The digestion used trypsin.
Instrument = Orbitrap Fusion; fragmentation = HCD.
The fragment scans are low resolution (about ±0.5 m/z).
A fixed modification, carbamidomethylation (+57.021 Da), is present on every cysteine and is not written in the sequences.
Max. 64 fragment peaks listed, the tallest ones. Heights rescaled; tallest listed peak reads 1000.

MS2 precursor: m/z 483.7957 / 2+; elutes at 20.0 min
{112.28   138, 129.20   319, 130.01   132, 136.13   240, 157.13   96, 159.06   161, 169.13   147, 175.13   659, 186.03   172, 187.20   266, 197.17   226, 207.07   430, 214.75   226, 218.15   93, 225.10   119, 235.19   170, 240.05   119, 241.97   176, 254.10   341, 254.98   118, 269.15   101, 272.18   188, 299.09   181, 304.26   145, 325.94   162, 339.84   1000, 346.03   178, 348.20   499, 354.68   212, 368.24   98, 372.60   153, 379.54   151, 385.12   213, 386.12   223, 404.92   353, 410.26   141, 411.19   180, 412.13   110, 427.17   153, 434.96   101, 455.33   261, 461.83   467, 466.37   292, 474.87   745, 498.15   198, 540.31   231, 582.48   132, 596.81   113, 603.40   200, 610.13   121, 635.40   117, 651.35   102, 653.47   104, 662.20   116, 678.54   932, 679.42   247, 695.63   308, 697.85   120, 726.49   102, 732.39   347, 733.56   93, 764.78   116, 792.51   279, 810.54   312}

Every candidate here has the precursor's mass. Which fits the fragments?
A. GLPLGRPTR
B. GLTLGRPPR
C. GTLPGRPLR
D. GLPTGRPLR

Option C: GTLPGRPLR. b and y ions that find a matching peak: 4 for A, 8 for B, 12 for C and 7 for D.

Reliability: confident, 98%
Peak assignments: {"y1-H2O": 157.13, "b2": 159.06, "y1": 175.13, "b3-H2O": 254.10, "b3": 272.18, "y6 2+": 348.20, "y3-NH3": 368.24, "y7 2+": 404.92, "y8 2+": 455.33, "prec-H2O 2+": 474.87, "y6": 695.63, "b8": 792.51}